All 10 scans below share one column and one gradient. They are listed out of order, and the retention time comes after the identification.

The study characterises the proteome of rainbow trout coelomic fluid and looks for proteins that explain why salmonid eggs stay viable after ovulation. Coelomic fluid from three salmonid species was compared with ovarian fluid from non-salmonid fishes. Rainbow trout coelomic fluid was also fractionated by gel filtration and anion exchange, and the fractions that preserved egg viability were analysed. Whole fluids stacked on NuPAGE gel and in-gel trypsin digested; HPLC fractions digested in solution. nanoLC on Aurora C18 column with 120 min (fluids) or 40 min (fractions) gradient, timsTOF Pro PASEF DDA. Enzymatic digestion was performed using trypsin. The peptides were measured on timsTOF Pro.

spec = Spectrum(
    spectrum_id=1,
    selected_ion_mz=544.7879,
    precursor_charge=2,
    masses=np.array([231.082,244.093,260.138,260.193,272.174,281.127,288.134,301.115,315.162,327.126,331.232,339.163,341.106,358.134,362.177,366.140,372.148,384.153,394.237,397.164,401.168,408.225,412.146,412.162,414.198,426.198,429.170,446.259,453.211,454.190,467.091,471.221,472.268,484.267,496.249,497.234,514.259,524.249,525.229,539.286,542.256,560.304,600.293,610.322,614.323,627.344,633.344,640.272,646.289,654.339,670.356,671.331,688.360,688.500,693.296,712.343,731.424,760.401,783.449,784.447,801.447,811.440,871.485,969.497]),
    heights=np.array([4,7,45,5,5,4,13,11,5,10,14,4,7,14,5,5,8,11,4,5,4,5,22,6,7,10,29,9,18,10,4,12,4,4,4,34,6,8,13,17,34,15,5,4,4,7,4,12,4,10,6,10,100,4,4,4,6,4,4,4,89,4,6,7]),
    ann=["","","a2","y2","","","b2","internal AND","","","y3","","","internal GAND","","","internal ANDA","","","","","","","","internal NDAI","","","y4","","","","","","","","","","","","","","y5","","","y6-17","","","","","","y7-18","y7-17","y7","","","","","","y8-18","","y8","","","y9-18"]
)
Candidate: TWIGANDAIK (prob. 0.99)
Recorded at 40.5 min

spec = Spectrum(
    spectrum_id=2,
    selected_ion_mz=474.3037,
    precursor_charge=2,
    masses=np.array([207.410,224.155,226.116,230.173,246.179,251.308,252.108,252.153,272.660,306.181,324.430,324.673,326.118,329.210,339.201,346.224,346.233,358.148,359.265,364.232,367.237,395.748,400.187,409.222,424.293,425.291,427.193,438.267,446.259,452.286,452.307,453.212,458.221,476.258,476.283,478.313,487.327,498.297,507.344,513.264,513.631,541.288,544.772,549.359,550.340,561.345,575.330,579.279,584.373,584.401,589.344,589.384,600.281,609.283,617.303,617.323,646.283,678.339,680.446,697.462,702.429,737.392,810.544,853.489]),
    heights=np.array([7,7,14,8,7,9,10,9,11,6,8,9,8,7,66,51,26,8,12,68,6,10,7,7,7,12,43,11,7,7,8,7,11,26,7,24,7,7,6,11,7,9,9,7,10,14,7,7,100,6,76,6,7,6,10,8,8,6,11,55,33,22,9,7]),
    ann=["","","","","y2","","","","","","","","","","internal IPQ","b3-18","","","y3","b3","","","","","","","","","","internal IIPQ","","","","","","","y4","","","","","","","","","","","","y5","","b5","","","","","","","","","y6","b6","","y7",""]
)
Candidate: HIIPQIVK (prob. 0.99)
Recorded at 31.7 min

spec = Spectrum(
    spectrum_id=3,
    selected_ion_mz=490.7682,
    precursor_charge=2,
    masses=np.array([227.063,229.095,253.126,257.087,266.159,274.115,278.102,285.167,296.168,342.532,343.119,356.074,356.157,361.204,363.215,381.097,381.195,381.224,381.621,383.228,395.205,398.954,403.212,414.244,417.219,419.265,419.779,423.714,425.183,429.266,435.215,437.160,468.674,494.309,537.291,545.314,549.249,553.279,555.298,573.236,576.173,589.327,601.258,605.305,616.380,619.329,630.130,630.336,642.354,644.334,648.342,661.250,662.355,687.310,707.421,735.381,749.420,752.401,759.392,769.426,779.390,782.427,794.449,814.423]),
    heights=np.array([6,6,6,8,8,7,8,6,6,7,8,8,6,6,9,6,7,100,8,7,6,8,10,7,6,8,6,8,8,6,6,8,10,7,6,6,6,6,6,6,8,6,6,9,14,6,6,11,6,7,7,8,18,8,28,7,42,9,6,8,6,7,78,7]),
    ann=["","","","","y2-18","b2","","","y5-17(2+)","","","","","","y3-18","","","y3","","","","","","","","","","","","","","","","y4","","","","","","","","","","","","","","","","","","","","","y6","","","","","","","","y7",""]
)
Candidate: WSVNIPHK (prob. 0.95)
Recorded at 33.6 min

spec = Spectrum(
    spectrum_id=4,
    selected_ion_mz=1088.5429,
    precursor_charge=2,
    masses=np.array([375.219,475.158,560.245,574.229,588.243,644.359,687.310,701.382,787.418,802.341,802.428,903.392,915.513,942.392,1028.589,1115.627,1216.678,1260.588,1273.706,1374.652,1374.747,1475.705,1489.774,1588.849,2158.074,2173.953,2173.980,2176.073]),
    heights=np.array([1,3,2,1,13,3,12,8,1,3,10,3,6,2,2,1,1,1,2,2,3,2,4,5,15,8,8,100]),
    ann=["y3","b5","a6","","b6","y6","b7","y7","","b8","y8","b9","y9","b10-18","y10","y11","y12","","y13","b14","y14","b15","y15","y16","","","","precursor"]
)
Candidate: GGC[+57.0215]EAIVDTGTSLITGPTAEVK (prob. 0.99)
Recorded at 71.6 min

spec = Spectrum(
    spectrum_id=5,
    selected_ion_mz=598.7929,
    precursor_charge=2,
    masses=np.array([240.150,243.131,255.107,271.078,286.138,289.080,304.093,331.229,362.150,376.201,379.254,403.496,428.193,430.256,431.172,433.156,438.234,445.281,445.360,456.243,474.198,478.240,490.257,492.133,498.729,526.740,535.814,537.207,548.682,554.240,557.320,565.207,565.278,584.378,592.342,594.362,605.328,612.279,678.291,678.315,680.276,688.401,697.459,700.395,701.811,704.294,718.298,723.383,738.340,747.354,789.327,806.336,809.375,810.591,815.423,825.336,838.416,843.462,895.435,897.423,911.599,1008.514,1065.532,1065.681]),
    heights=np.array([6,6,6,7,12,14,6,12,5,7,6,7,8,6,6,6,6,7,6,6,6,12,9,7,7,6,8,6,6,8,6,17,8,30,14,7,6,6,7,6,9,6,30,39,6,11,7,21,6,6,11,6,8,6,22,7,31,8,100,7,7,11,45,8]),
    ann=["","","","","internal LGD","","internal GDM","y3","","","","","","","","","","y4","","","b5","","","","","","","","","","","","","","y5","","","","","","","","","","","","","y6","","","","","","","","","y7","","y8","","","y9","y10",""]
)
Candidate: MGLGDMFNLAK (prob. 0.99)
Recorded at 78.6 min

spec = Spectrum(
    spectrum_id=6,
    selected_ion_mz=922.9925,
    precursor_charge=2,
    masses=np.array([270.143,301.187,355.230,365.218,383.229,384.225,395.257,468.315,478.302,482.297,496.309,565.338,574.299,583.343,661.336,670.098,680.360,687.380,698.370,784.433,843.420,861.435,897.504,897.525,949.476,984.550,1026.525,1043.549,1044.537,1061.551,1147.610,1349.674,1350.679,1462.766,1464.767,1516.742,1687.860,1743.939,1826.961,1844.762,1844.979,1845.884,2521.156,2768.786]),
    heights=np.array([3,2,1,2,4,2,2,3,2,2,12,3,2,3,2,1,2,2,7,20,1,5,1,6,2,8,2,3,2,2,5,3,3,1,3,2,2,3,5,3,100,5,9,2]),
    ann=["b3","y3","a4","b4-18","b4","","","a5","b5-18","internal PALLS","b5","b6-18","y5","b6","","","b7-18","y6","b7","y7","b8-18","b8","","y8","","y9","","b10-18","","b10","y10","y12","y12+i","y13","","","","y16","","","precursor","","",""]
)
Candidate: TPALLSDYSLPIC[+57.0215]LGPK (prob. 0.99)
Recorded at 86.7 min

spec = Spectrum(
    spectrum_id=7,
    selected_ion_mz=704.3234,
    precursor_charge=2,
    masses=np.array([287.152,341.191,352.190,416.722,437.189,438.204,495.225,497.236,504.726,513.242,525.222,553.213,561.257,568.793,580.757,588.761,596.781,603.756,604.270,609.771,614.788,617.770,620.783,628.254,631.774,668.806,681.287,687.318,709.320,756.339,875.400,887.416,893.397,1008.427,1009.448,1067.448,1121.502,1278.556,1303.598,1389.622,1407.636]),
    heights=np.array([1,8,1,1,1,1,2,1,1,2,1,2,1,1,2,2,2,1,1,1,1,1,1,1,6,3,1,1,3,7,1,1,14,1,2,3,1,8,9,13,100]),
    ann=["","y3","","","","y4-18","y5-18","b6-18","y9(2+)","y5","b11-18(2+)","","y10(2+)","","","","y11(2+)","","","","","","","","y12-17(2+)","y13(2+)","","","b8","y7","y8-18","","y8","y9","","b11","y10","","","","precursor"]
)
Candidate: AGSALDHGWGDHGK (prob. 0.99)
Recorded at 10.4 min

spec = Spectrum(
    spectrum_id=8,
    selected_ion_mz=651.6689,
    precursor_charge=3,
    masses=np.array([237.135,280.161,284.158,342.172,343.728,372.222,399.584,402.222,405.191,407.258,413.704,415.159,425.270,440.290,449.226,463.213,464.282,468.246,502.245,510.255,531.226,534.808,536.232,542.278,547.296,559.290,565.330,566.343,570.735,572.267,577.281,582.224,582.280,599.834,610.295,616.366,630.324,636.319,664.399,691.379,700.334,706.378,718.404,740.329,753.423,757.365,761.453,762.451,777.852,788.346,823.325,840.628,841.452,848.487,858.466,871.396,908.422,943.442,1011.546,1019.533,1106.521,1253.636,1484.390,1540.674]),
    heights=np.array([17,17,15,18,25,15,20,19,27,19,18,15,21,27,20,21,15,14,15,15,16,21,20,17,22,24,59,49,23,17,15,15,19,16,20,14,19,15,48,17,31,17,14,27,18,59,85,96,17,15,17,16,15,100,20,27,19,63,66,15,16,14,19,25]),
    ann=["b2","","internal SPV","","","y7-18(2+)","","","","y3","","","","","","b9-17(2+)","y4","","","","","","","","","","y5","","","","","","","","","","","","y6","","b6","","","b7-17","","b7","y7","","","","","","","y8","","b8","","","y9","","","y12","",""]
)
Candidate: HVFTNTGNAYSPVTGIFK (prob. 0.99)
Recorded at 61.9 min

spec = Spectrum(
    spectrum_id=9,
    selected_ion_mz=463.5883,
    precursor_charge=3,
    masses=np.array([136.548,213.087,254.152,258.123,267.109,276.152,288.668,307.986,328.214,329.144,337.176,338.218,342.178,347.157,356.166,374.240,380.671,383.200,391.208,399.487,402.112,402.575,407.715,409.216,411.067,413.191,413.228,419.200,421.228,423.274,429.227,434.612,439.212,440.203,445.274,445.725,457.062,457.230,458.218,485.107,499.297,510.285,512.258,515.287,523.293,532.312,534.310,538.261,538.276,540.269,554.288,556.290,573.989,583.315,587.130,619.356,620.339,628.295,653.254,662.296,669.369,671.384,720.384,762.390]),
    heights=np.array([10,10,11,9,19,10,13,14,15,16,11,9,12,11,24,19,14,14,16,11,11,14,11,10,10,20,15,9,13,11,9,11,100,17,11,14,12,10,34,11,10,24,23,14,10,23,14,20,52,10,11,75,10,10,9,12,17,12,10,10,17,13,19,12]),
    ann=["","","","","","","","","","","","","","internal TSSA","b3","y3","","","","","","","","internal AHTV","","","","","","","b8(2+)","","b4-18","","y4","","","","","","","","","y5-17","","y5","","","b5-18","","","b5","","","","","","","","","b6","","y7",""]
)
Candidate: FAHTVITSSALNK (prob. 0.99)
Recorded at 30.6 min

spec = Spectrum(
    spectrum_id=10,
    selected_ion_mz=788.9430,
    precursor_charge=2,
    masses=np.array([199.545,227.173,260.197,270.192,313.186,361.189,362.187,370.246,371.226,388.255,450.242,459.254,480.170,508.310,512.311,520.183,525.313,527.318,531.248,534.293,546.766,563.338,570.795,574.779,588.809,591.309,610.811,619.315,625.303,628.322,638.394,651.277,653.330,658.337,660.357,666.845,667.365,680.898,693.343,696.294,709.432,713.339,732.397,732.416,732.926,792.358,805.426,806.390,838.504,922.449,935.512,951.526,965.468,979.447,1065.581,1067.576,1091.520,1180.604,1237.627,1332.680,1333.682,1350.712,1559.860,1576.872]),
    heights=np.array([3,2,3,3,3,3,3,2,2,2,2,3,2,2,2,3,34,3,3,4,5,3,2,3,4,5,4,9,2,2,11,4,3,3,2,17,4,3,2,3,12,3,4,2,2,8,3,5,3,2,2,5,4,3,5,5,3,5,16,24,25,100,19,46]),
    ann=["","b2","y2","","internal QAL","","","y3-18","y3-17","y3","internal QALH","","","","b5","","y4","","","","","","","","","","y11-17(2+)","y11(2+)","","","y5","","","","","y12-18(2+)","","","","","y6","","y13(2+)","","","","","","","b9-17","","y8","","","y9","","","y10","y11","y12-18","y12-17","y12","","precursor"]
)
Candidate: LILGDNNQALHQLK (prob. 0.99)
Recorded at 45.1 min